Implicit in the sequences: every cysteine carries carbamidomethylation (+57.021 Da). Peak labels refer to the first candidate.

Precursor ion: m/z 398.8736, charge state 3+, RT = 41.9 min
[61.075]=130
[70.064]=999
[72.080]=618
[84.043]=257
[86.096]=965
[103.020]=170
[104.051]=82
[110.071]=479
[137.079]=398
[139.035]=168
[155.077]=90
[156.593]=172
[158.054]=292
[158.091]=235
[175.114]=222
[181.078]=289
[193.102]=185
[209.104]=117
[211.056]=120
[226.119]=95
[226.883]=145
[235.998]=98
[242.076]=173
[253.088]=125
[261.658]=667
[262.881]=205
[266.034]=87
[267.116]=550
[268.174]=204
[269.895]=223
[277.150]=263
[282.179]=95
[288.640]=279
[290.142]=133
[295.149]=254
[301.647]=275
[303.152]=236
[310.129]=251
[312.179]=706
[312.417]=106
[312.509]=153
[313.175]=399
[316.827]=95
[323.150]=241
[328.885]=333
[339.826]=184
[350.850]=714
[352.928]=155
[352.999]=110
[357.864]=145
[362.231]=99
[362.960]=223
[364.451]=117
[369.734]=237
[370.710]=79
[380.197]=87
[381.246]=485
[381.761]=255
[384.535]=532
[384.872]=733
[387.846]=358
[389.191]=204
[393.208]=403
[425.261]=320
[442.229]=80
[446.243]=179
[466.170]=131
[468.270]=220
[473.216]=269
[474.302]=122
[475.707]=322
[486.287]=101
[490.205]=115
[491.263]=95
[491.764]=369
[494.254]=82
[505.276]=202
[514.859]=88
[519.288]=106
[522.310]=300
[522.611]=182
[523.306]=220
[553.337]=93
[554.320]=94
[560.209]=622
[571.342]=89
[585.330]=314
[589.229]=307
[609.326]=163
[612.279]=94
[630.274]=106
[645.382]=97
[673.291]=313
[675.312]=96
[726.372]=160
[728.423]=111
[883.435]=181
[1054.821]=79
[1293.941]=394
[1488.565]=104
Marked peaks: y2 +HR 312.18 | y2²⁺ 156.59 | y3 +I 425.26 | y4 +P 522.31 | y4²⁺ 261.66 | y7²⁺ +HYL 468.27 | y7³⁺ 312.51 | b4 560.21 | b5 +L 673.29 | b7 +PI 883.44 | y1-NH3 158.09 | y2-NH3 295.15 | b2-H2O 242.08 | immonium P 70.06 | immonium L/I 86.10 | immonium H 110.07
Shortlist:
* [+43.0058]-TDHYLPIHR: 75%
Precursor neutral mass: 1193.599 Da

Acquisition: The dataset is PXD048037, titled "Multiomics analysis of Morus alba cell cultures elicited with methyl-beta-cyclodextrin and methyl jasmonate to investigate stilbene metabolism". The sample was obtained from Morus alba. Lyophilized cells washed, phenol protein extraction, methanol/ammonium acetate precipitation, trypsin digestion, C18 cleanup; Agilent 1290 UHPLC with AdvanceBio Peptide mapping column, 3-40% ACN gradient, 6550 iFunnel Q-TOF, Auto MS/MS top 20, label-free. Sample details: material: suspension culture cells; extract: total protein, phenol extraction, tryptic digest. The protease here was trypsin. The instrument in this experiment was 6550 iFunnel Q-TOF LC/MS; ions were fragmented by CID.